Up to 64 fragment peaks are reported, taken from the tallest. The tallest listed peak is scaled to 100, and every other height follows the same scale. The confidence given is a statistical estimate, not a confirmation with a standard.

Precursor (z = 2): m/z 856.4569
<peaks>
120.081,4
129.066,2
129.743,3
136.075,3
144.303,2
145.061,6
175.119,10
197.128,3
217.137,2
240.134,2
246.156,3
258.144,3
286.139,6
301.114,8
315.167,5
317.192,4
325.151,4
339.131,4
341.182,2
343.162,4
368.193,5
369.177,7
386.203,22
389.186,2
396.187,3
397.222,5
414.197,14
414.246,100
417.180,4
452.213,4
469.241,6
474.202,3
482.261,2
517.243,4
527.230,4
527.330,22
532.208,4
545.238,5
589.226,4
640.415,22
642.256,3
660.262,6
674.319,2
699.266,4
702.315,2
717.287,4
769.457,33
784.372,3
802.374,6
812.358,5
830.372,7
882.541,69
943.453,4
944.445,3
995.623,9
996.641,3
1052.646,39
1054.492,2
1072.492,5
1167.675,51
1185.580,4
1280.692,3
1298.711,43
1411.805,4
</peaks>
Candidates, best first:
* AGN(deam)GLMDGILELIPAAR	firm
PTMs: deamidation on N3; Theoretical neutral mass: 1710.8975 Da; Mass error: +1.0 ppm; Backbone bonds with an ion: 14 of 16; From protein: Uracil phosphoribosyltransferase (upp, A1B467); Residues: 82-98; Precursor neutral mass: 1710.899 Da; Residues the ladder does not order: A1-G2, N3-G4
Fragment assignments:
ion	m/z
b_2	129.066
y_1	175.119
internal PAA	240.134
y_2	246.156
internal N(deam)GL	286.139
b_4	301.114
y_3	317.192
internal GN(deam)GL	343.162
a_5	386.203
b_5-H2O	396.187
y_4-NH3	397.222
b_5	414.197
y_4	414.246
internal N(deam)GLM	417.180
a_6	517.243
b_6-H2O	527.230
y_5	527.330
b_6	545.238
y_6	640.415
b_7-H2O	642.256
b_7	660.262
b_8	717.287
y_7	769.457
a_9	802.374
b_9-H2O	812.358
b_9	830.372
y_8	882.541
b_10	943.453
y_9	995.623
y_10	1052.646
b_11-H2O	1054.492
b_11	1072.492
y_11	1167.675
b_12	1185.580
y_12-H2O	1280.692
y_12	1298.711
y_13	1411.805

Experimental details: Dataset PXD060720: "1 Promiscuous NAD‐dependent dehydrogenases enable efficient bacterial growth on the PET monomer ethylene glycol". The biological source of the sample is Paracoccus denitrificans SD1. Recorded for this sample: material: cells. Digestion enzyme: trypsin. Fragmentation was carried out by HCD, with Orbitrap Exploris 480 as the instrument.